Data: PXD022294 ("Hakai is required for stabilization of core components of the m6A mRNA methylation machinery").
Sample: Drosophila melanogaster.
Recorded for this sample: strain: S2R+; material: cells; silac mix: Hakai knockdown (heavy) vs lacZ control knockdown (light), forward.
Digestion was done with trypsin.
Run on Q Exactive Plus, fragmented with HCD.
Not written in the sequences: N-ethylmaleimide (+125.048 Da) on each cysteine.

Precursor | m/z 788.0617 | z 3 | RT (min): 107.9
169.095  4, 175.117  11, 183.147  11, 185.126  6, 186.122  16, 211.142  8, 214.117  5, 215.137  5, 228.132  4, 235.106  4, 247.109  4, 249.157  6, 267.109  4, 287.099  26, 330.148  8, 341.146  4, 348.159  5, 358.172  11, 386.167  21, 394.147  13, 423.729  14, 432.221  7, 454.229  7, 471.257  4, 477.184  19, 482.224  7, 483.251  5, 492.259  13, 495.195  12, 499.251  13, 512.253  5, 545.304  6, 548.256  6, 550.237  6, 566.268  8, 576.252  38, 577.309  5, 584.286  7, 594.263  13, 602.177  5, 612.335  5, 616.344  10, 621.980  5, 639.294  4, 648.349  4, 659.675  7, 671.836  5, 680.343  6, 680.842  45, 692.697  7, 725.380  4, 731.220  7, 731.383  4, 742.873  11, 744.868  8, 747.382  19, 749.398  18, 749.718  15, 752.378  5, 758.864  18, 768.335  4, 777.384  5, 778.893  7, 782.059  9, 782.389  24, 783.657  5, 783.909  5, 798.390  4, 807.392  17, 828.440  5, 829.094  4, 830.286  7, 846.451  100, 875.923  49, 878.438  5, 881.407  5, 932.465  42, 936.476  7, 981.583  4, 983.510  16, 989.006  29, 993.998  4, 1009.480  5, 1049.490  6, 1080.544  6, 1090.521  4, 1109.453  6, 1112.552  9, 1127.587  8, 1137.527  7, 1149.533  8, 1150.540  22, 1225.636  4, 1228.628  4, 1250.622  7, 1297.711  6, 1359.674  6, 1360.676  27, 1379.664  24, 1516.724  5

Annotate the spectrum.
- 175.117: y1
- 577.309: y5
- 648.349: y6
- 846.451: y8
- 423.729: y8²⁺
- 983.510: y9
- 492.259: y9²⁺
- 1112.552: y10
- 1225.636: y11
- 742.873: y13²⁺
- 875.923: y15²⁺
- 932.465: y16²⁺
- 989.006: y17²⁺
- 692.697: y18³⁺
- 749.718: y20³⁺
- 287.099: b3
- 386.167: b4
- 499.251: b5
- 612.335: b6
- 749.398: b7
- 878.438: b8
- 1009.480: b9
- 1137.527: b10
- 1250.622: b11
- 1379.664: b12
- 1516.724: b13
- 758.864: b13²⁺
- 807.392: b14²⁺
- 828.440: y8-H2O
- 483.251: y9-H2O²⁺
- 482.224: b5-NH3
- 731.383: b7-H2O
- 798.390: b14-H2O²⁺
- 358.172: a4
- 471.257: a5
- 782.059: precursor-H2O³⁺
- 782.389: precursor-NH3³⁺
- 186.122: NV-CO internal
- 214.117: NV internal
- 267.109: HE internal

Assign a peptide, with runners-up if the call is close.
#1 DGNVLLHEMQIQ(+0.98)HPTASMIAR	secure